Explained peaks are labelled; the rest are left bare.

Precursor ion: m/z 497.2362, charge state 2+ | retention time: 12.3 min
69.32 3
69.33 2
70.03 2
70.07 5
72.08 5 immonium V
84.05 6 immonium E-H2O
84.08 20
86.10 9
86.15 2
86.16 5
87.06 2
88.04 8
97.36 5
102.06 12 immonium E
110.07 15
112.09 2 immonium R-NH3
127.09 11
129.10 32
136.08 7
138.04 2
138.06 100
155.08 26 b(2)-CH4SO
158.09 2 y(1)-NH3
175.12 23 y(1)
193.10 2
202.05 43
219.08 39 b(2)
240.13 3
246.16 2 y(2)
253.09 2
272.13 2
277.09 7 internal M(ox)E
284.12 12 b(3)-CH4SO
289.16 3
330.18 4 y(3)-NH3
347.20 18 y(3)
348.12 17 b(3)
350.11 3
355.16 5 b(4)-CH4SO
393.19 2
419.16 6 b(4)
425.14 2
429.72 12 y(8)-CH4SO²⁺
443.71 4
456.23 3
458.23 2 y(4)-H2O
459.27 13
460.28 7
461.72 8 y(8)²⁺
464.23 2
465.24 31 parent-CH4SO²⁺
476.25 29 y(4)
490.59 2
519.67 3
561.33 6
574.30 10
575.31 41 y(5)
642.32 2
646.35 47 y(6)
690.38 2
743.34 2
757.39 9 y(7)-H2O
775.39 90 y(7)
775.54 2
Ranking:
* AM(ox)EAVETAR [very high]
Chemical formula: C39H68N12O16S
Calculated mass: 992.4597 Da
Precursor error: -1.9 ppm
Intensity explained: 57%
Cleavages seen: 8 of 8
Source protein: L-aspartate--glyoxylate aminotransferase (bhcA, A1B8Z3)
Protein positions: 213-221
Neutral mass: 992.458 Da
Order taken from the database: none

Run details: Species: Paracoccus denitrificans SD1. Recorded for this sample: material: cells. The peptides come from proteins digested with trypsin. How were the spectra acquired? On Orbitrap Exploris 480, using HCD.